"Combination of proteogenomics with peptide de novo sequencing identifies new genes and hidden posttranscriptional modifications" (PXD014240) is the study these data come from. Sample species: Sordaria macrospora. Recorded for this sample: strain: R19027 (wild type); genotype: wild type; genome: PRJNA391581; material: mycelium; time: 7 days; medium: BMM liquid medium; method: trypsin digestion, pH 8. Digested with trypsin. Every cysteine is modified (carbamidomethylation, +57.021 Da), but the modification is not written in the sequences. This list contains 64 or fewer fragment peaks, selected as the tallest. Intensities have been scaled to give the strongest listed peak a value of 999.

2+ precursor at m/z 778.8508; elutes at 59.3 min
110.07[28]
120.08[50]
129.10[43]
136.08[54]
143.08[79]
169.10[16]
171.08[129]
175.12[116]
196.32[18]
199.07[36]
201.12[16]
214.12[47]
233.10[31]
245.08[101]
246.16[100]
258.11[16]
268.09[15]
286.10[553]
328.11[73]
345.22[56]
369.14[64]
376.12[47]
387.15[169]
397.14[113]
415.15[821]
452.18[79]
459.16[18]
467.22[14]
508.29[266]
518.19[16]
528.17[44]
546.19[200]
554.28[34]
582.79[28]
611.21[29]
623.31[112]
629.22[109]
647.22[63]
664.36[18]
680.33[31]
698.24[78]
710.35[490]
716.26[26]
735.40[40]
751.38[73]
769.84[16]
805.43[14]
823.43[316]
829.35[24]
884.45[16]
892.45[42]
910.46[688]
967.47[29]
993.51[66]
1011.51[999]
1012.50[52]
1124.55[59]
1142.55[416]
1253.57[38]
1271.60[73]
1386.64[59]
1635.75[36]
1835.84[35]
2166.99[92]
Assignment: [+26.0157]-SGDEMTSLSDYVAR, 85%
Mods: an acetaldehyde adduct on the N-terminus; Monoisotopic mass: 1555.6824 Da; Share of listed intensity explained: 83%; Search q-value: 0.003; Protein match: Histidine kinase/HSP90-like ATPase domain-containing protein (SMACR_04445, A0A8S8ZWW4); Species: Sordaria macrospora; Precursor neutral mass: 1555.687 Da; Order not fixed by the main ion series: S1-G2
Marked peaks:
y1: 175.12
y2: 246.16
y3: 345.22
y4: 508.29
y5: 623.31
y6: 710.35
y7: 823.43
y8: 910.46
y9: 1011.51
y10: 1142.55
y11: 1271.60
b2: 171.08
b3: 286.10
b4: 415.15
b5: 546.19
y8-H2O: 892.45
y9-H2O: 993.51
y10-H2O: 1124.55
b3-H2O: 268.09
b4-H2O: 397.14
b5-H2O: 528.17
b6-H2O: 629.22
b7-H2O: 716.26
b8-H2O: 829.35
a2: 143.08
a3: 258.11
a4: 387.15
precursor-H2O++: 769.84
internal-SL: 201.12
internal-MT: 233.10
internal-DE: 245.08
internal-DEM: 376.12
imm(Y): 136.08